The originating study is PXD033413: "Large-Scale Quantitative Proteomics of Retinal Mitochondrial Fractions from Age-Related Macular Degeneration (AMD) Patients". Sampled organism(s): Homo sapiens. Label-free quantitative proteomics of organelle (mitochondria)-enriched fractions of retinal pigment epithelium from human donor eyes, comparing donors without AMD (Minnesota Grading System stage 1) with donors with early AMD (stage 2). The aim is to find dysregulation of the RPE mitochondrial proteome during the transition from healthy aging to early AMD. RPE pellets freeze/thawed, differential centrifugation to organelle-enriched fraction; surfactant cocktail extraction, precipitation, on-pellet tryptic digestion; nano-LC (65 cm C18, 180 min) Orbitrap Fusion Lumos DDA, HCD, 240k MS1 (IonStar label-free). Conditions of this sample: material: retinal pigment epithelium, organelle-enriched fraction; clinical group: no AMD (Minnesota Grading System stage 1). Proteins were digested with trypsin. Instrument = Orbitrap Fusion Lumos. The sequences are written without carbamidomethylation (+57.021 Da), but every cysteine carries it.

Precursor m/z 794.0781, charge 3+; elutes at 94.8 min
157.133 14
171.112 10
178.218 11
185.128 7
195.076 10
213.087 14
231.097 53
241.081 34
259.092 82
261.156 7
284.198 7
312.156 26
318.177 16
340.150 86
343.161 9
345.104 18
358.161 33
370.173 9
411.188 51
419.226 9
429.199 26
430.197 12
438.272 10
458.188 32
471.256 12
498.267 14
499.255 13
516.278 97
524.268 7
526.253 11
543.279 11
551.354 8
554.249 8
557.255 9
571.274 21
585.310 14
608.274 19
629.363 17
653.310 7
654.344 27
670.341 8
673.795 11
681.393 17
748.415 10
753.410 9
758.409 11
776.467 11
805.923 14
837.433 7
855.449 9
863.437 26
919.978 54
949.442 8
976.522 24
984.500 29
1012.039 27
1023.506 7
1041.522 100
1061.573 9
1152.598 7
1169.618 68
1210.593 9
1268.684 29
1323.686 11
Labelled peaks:
- y2 +NK, 261.156
- y3 +G, 318.177
- y4 +T, 419.226
- y5 +P, 516.278
- y6 +L, 629.363
- y7 +E, 758.409
- y9 +PE, 984.500
- y10 +G, 1041.522
- y11 +K, 1169.618
- y11++, 585.310
- y12 +V, 1268.684
- y14++ +NL, 748.415
- y15++ +D, 805.923
- y16++ +D, 863.437
- y17++ +L, 919.978
- y18++ +I, 976.522
- y19++ +A, 1012.039
- y20++ +V, 1061.573
- b2 +EE, 259.092
- b3 +V, 358.161
- b4 +A, 429.199
- y5-H2O, 498.267
- y5-NH3, 499.255
- y10-H2O, 1023.506
- y11-NH3, 1152.598
- b2-H2O, 241.081
- b3-H2O, 340.150
- b4-H2O, 411.188
- b5-H2O, 524.268
- a2, 231.097
- internal AI-CO, 157.133
- internal VA, 171.112
- internal AI, 185.128
- internal VAI, 284.198
- internal DNL, 343.161
- internal DDN, 345.104
- internal PTGN, 370.173
- internal LDDN, 458.188
Possible identities:
- EEVAILDDNLVKGPEELPTGNK [0.99]
Modified residues: none
Molecular formula: C103H170N26O38
Theoretical neutral mass: 2379.2169 Da
Mass error: -1.9 ppm
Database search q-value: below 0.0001
Protein: Sodium/iodide cotransporter (SLC5A5, Q92911)
Location: 578-599
Taxon: Homo sapiens
Measured neutral mass: 2379.212 Da